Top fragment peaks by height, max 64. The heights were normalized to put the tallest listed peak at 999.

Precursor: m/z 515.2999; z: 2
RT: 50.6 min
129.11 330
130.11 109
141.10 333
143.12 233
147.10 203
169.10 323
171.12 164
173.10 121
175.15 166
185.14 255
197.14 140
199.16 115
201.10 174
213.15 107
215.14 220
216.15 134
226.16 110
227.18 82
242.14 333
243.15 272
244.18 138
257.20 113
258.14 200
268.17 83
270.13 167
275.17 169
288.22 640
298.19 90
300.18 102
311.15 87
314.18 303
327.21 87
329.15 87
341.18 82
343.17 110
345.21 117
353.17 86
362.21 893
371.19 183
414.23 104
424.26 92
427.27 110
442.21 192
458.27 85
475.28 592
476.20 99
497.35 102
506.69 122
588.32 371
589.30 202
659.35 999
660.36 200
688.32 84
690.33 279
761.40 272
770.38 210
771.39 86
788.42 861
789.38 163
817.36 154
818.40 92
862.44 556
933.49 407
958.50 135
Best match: ALEGALKEAK
P(correct): 99%
Other candidates: none in contention
Molecular formula: C45H80N12O15; Monoisotopic mass: 1028.5866 Da; Intensity explained: 32%; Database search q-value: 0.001; Protein: Kinesin heavy chain isoform 5A (KIF5A, Q12840); Neutral mass: 1028.585 Da; Stretches of unproven order: K7-A9
Peaks accounted for: 147.10 (y1), 475.28 (y4), 588.32 (y5), 659.35 (y6), 958.50 (y9), 185.14 (b2), 314.18 (b3), 371.19 (b4), 442.21 (b5), 129.11 (y1-H2O), 201.10 (y2-NH3), 329.15 (y3-H2O), 458.27 (y4-NH3), 353.17 (b4-H2O), 424.26 (b5-H2O), 343.17 (a4), 414.23 (a5 or y8-H2O^2), 476.20 (y4 iso1), 660.36 (y6 iso1)

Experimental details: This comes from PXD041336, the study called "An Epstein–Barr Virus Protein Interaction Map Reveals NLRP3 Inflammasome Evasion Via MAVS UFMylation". Sample source (organism): Homo sapiens. Recorded for this sample: strain: P3HR-1 ZHT/RHT (Burkitt lymphoma B cell line, type II EBV); material: cells; genotype: doxycycline-inducible HA-tagged EBV ORF; treatment: lytic induction (4-hydroxytamoxifen 400 nM and sodium butyrate 500 µM) plus doxycycline 5 µg/ml bait induction; time: 24 h lytic induction, 15 h doxycycline; medium: RPMI-1640 with 10% FBS; extract: anti-HA affinity purification, HA peptide elution. Peptides were produced with trypsin as the protease. Setup: Orbitrap Fusion Lumos, HCD. Fragments were measured at unit resolution, so match them within 0.5 m/z.